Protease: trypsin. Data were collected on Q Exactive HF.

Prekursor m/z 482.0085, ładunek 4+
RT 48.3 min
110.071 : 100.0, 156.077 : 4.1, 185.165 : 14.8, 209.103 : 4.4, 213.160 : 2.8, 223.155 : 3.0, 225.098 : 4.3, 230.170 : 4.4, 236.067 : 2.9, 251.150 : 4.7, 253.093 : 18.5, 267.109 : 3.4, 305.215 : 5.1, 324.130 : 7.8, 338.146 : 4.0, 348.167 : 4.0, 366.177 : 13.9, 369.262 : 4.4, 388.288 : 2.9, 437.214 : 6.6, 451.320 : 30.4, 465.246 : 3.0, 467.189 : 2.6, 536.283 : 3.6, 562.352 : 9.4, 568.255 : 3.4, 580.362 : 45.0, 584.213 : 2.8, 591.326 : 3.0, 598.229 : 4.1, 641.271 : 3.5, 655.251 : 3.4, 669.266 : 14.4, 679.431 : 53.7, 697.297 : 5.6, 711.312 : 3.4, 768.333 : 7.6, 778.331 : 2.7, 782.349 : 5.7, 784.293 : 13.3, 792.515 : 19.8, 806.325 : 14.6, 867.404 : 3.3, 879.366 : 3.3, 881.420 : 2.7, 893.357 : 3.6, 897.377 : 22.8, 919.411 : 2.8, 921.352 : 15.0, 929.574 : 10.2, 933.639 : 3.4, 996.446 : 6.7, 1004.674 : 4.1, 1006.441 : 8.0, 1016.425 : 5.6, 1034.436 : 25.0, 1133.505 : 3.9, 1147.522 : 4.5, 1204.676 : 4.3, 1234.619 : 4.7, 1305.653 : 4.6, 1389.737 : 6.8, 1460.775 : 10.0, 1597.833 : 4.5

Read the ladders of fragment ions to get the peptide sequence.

The neutral mass is 1924.005 Da for the 4+ precursor at m/z 482.0085.

With water plus a proton (19.018) as the starting point, the y ladder from the C-terminus reads:
y1 451.320: +432.302 = K(+304.21)
y2 580.362: +129.042 = E
y3 679.431: +99.069 = V
y4 792.515: +113.084 = L/I
y5 929.574: +137.059 = H
y(n) 1389.737: +460.163 = a stretch that the mass alone does not identify
y(n) 1460.775: +71.038 = A
y(n) 1597.833: +137.058 = H
Taking the last y ion from MH+ leaves 327.18 = a stretch that the mass alone does not identify

b series, reading in from the N-terminus, initial value a proton (1.007):
b2 213.160: +212.153 = a gap that may be L/I + V (this step gives no order)
b4 465.246: +252.086 = a gap that may be D + H (this step gives no order)
b5 536.283: +71.037 = A
b(n) 867.404: +331.121 = a stretch that the mass alone does not identify
b(n) 996.446: +129.042 = E
b(n) 1133.505: +137.059 = H

The complement of y 1597.833 lies 115.03 from b 213.160: D

The steps fix {212.153}DHA{331.121}EHLVEK[+304.2071], where a mass stands for residues that they leave open. Mass does not tell L from I, so L stands for either.

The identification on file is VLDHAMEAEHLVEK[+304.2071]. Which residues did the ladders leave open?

- VL: calculated 212.152, observed 212.153
- MEA: calculated 331.120, observed 331.121
The peptide's calculated mass is 1924.005 Da.

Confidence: 99%
Fragment ions:
110.071 H immonium
185.165 a2
209.103 internal HA
213.160 b2
223.155 internal HL-CO
225.098 internal DH-CO
251.150 internal HL
253.093 internal DH
267.109 internal EH
305.215 tag ion
324.130 internal DHA
338.146 internal AEH
366.177 internal LDH
437.214 internal LDHA
451.320 y1
465.246 b4
467.189 internal EAEH
536.283 b5
562.352 y2-H2O
580.362 y2
679.431 y3
792.515 y4
867.404 b8
929.574 y5
996.446 b9
1133.505 b10
1389.737 y9
1460.775 y10
1597.833 y11